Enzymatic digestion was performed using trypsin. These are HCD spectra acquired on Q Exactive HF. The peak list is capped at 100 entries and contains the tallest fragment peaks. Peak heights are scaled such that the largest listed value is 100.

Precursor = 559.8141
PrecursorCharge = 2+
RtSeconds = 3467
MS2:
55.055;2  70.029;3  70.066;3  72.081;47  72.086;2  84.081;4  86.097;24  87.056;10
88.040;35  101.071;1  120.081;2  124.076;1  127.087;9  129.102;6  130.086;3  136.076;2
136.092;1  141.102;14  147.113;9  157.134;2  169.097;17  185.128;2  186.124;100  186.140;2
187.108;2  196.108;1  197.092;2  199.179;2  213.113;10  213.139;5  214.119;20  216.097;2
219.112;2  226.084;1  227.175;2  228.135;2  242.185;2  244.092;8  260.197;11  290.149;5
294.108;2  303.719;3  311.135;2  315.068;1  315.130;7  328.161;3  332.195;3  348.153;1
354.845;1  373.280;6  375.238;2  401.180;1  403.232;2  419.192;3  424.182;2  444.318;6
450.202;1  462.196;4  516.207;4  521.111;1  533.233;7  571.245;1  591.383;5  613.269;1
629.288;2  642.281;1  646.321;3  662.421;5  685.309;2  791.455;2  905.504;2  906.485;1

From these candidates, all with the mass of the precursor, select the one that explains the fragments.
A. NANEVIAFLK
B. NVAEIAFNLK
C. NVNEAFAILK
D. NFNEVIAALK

NVNEAFAILK, choice C. The b and y ion matches total 3 for A, 4 for B, 10 for C and 2 for D.

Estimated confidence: almost certain
Annotated peaks: a2 at 186.124, imm V at 72.081, imm L/I at 86.097, b2 at 214.119, y2 at 260.197, a1 at 87.056, y1 at 147.113, int. NE at 244.092, int. NEA at 315.130, y3 at 373.280, y1-H2O at 129.102, y4 at 444.318, y6 at 662.421, y5 at 591.383, int. AFA at 290.149, imm K-NH3 at 84.081, int. NEAF at 462.196, b3 at 328.161, y1-NH3 at 130.086, int. EAFA at 419.192, int. FAI at 332.195, imm F at 120.081, b2-NH3 at 197.092, int. NE-CO at 216.097, int. AF at 219.112, int. IL-CO at 199.179, int. AI-CO at 157.134, y2-H2O at 242.185, b3-NH3 at 311.135, y8 at 905.504, int. AI at 185.128, int. AFAI at 403.232, y7 at 791.455, int. IL at 227.175, int. EAF at 348.153, int. NE-H2O at 226.084, b2-H2O at 196.108